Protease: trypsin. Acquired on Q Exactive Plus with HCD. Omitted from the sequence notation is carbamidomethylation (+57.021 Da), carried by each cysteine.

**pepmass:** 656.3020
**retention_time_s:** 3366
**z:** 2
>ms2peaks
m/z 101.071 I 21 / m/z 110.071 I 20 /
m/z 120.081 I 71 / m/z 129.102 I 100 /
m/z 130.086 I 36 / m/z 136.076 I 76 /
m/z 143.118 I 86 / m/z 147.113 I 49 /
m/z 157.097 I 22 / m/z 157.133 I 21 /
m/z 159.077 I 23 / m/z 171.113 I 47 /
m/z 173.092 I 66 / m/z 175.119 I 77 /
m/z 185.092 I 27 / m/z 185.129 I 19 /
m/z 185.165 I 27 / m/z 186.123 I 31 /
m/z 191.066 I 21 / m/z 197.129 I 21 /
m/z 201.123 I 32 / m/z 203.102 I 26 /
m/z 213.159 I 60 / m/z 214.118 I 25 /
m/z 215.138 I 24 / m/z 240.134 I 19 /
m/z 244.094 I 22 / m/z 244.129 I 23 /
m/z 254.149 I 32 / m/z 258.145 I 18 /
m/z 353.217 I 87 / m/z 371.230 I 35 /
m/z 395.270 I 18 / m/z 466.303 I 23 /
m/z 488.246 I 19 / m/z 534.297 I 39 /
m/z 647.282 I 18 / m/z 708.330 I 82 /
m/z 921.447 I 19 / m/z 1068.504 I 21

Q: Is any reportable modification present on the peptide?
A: No, none.

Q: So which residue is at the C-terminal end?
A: R, arginine.

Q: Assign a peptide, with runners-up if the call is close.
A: QDFNVGYSPER [0.99]

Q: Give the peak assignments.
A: 101.071: a1, 120.081: F immonium, 136.076: Y immonium, 175.119: y1, 244.094: b2, 488.246: y4, 708.330: y6, 921.447: y8, 1068.504: y9

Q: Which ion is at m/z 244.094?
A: At m/z 244.094 the ion is b2, which denotes the first 2 residues (QD), charge 1+.

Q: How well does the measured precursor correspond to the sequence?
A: With a calculated m/z of 656.3018, the error comes to +0.2 ppm.

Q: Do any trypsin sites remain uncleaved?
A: Count: 0.

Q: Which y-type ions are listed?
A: y1, y4, y6, y8 and y9.